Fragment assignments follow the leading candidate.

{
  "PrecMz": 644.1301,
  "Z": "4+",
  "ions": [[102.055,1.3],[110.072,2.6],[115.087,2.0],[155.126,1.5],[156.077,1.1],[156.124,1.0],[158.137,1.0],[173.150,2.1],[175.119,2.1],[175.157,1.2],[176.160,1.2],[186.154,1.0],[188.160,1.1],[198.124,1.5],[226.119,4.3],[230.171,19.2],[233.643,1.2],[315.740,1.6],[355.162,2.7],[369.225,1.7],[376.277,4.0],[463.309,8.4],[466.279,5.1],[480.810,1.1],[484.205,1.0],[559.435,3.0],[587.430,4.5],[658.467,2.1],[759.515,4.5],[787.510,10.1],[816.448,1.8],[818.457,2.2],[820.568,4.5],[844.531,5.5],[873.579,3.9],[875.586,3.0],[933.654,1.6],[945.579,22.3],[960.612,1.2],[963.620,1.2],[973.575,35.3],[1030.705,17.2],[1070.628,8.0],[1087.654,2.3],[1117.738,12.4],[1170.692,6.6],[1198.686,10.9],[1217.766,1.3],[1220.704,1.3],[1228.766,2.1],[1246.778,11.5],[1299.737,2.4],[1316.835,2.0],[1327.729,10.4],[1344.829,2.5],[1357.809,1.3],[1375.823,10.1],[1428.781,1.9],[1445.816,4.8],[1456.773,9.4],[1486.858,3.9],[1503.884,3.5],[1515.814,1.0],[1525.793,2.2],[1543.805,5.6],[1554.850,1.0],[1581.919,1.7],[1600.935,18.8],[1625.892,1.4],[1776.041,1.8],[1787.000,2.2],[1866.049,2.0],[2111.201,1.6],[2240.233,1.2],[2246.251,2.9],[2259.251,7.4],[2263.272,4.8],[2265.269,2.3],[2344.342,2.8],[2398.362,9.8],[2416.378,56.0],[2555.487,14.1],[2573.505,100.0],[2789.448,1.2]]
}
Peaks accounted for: 102.055 -> imm E, 230.171 -> intact tag, 355.162 -> int(EPQ), 376.277 -> y1, 463.309 -> y2, 484.205 -> int(EPQE), 559.435 -> a1, 587.430 -> b1, 658.467 -> b2, 759.515 -> a3, 787.510 -> b3, 820.568 -> y3, 844.531 -> b4, 933.654 -> y4, 945.579 -> a5, 973.575 -> b5, 1030.705 -> y5, 1070.628 -> b6, 1117.738 -> y6, 1170.692 -> a7, 1198.686 -> b7, 1228.766 -> y7-18, 1246.778 -> y7, 1299.737 -> a8, 1327.729 -> b8, 1357.809 -> y8-18, 1375.823 -> y8, 1428.781 -> a9, 1456.773 -> b9, 1486.858 -> y9-17, 1503.884 -> y9, 1515.814 -> a10, 1525.793 -> b10-18, 1543.805 -> b10, 1600.935 -> y10, 1787.000 -> y12, 2111.201 -> b13, 2573.505 -> p
Putative IDs:
  (tmt)-K(tmt)AEGEPQEESPLK(tmt)SK(tmt) (confidence 99%)
Mods: a TMT 6/10/11-plex tag on the N-terminus, a TMT 6/10/11-plex tag on K1, a TMT 6/10/11-plex tag on K13 and a TMT 6/10/11-plex tag on K15 | Theoretical neutral mass: 2572.4884 Da | Precursor error: +1.1 ppm | Cleavages seen: 14 of 14 | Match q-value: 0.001 | Protein: Bcl-2-associated transcription factor 1 (BCLAF1, Q9NYF8) | Organism: Homo sapiens

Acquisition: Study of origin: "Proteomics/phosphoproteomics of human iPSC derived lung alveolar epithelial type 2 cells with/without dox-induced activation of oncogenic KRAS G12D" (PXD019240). Derived from Homo sapiens. Sample details: strain: iPSC line with NKX2-1 GFP and SFTPC tdTomato reporters; material: iPSC-derived alveolar epithelial type 2 cells; genotype: doxycycline-inducible KRAS G12D in AAVS1; extract: whole proteome; tmt mix: doxycycline vs vehicle. The peptides result from digestion with trypsin. The instrument used was Q Exactive HF-X. Peaks come from MaxQuant's processed lists, in which most multiply charged fragments are given as 1+.